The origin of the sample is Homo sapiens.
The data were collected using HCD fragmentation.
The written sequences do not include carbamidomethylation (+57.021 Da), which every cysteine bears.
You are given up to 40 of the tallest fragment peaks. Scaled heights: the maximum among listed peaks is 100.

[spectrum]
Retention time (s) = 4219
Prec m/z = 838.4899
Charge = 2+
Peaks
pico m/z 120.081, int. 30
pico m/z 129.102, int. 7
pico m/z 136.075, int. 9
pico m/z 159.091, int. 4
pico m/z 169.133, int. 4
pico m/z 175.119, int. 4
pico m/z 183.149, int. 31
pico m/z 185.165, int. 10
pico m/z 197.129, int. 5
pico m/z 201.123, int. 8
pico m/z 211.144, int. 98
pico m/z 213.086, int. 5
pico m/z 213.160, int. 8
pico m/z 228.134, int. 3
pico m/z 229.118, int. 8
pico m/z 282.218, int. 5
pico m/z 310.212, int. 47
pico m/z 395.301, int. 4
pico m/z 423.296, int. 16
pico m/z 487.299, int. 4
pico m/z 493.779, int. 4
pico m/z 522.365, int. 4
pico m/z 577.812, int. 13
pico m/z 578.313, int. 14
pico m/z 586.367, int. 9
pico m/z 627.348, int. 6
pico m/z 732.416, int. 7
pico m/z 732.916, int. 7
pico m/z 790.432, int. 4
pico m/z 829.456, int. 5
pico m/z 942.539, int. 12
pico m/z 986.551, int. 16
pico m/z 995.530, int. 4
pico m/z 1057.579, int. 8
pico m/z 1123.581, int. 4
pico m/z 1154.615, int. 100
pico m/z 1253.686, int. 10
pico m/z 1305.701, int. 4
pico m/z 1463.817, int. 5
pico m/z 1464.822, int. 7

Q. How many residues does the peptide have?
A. 15 amino acid residues.

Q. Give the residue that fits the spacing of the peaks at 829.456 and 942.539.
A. Spacing 113.083 -> leucine or isoleucine (L/I), residue mass 113.084.

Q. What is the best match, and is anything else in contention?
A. LVPLVPDLQDVAQLR 0.99

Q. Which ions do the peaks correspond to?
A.
169.133	int. VP-CO
175.119	y(1)
183.149	int. PL-CO
185.165	a(2)
197.129	int. VP
201.123	int. DL-CO
211.144	int. PL
213.086	int. PD
213.160	b(2)
229.118	int. DL
282.218	a(3)
310.212	b(3)
395.301	a(4)
423.296	b(4)
487.299	y(4)
522.365	b(5)
577.812	y(10)^2
578.313	y(10)^2 M+1
586.367	y(5)
627.348	y(11)^2
732.416	y(13)^2
732.916	y(13)^2 M+1
829.456	y(7)
942.539	y(8)
1154.615	y(10)
1253.686	y(11)
1463.817	y(13)
1464.822	y(13) M+1

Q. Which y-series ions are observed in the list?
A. y1, y4, y5, y7, y8, y10, y11 and y13.

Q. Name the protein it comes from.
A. Extended synaptotagmin-1 (ESYT1, Q9BSJ8), residues 309 to 323.

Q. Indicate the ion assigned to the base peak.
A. The peak at m/z 1154.615 is the ion y(10), which here means the last 10 residues (PDLQDVAQLR), charge 1+.

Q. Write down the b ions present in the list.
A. b2, b3, b4 and b5.